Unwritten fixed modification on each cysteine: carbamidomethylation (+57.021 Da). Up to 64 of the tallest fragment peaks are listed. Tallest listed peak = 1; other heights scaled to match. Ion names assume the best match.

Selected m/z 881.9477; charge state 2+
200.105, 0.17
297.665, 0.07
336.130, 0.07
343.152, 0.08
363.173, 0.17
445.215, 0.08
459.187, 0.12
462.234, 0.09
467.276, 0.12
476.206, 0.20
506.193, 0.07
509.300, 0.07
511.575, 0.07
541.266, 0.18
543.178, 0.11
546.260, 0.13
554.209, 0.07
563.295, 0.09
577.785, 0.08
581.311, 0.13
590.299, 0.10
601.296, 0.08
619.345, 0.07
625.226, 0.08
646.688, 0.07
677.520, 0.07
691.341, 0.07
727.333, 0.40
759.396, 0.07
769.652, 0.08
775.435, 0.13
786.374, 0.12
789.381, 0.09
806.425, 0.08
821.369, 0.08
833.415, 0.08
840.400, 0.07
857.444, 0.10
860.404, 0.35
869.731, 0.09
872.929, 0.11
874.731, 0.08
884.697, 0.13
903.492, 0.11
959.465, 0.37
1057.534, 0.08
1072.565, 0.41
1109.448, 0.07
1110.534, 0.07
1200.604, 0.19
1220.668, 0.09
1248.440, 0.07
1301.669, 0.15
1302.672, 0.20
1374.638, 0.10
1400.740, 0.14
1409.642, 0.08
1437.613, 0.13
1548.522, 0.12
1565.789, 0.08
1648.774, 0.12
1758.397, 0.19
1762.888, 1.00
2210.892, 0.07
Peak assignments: y4 = 476.206 | y7 = 789.381 | y8 = 860.404 | y9 = 959.465 | y10 = 1072.565 | y11 = 1200.604 | y12 = 1301.669 | y13 = 1400.740 | b2 = 200.105 | b3 = 363.173 | b4 = 462.234 | b6 = 691.341 | b8 = 903.492 | y4-NH3 = 459.187 | b4-NH3 = 445.215 | b5-NH3 = 546.260 | prec = 1762.888 | y12 isotope = 1302.672
Plausible peptides:
  QAYVTQLVAAELDADR: 0.99
Molecular formula: C76H123N21O27; Precursor error: -5.0 ppm; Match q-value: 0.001; From protein: Transducer protein CosT (cosT, Q9HP84); Location: 114-129; Residues whose order the peaks leave open: Q1-A2, A10-L12, D13-R16

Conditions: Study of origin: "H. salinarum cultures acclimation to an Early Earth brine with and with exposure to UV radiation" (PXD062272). Species sampled: Halobacterium salinarum NRC-1. The digest was prepared with trypsin. Mass spectrometer used: maXis.